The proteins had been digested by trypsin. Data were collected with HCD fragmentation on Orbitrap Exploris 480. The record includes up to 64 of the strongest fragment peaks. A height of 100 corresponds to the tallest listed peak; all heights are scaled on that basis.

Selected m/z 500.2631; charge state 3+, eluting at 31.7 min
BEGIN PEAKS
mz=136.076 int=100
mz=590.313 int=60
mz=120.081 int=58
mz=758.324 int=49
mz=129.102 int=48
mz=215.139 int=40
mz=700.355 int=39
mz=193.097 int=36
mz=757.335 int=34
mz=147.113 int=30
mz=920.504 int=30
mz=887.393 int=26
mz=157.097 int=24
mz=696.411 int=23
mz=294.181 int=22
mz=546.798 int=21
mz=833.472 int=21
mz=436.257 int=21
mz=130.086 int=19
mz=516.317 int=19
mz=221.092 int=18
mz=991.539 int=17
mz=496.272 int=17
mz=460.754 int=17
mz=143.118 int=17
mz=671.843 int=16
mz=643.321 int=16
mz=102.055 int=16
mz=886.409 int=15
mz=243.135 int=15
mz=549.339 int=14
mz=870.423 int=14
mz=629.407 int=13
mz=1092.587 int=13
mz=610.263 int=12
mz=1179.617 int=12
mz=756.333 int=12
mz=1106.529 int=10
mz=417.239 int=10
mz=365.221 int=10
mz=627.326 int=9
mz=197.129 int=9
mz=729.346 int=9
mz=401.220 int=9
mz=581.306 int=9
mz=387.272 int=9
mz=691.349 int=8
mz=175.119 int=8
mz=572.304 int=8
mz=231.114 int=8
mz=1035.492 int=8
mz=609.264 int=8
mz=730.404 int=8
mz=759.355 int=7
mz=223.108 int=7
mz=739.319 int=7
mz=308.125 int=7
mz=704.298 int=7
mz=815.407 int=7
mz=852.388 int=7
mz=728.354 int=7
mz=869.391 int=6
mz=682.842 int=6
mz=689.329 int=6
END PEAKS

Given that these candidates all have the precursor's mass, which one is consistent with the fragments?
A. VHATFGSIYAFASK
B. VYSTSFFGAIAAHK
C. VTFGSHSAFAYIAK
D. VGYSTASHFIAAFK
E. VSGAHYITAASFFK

The answer is VGYSTASHFIAAFK, option D.

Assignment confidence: 0.99
Fragment assignments:
120.081	imm F
129.102	a2
130.086	y1-NH3
136.076	imm Y
147.113	y1
157.097	b2
193.097	internal-GY-CO
221.092	internal-GY
294.181	y2
308.125	internal-GYS
365.221	y3
417.239	y7²⁺
436.257	y4
460.754	y8²⁺
496.272	y9²⁺
546.798	y10²⁺
549.339	y5
581.306	y11-H2O²⁺
590.313	y11²⁺
671.843	y12²⁺
691.349	y13-H2O²⁺
696.411	y6
700.355	y13²⁺
833.472	y7
920.504	y8
991.539	y9
1092.587	y10
1179.617	y11